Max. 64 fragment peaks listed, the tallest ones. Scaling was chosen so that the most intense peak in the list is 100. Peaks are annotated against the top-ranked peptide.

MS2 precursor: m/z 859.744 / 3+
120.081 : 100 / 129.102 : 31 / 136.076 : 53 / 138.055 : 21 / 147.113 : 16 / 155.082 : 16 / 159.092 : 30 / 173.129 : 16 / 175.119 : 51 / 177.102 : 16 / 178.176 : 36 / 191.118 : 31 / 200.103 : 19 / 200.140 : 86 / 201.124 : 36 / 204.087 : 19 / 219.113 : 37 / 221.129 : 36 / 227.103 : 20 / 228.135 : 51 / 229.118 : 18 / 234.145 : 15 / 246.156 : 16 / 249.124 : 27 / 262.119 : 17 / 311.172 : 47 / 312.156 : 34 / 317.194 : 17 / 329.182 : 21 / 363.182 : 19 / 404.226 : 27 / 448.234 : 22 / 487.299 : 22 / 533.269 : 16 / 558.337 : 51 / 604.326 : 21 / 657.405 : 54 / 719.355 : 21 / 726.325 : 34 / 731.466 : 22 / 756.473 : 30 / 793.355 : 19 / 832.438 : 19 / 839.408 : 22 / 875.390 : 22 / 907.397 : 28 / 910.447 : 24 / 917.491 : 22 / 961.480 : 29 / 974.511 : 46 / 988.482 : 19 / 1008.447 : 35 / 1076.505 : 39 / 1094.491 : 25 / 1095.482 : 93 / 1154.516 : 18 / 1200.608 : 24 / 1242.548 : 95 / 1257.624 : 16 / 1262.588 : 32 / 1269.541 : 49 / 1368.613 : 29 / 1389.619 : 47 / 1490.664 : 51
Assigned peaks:
y1: 175.119
y3: 363.182
y5: 604.326
y6: 719.355
y7: 832.438
y8: 961.480
y9: 1076.505
y10: 1262.588
b8: 875.390
b9: 988.482
immonium Y: 136.076
immonium W: 159.092
Best match: YTEHSTVGLAQQWDQ[Deamidated]LDQLGMR - strong, 90%
PTMs: deamidation on Q15
Explained intensity: 17%
Cleavages seen: 10 of 21
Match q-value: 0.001
Measured neutral mass: 2576.210 Da
Stretches of unproven order: Y1-G8, A10-Q12, Q18-L19, G20-M21

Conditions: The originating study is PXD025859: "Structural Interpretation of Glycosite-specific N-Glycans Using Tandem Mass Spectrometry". Experimental condition: organism: Mus musculus; material: brain; treatment: sialidase. Peptides were generated by digestion with trypsin. Instrument and fragmentation method: Orbitrap Fusion Lumos, HCD.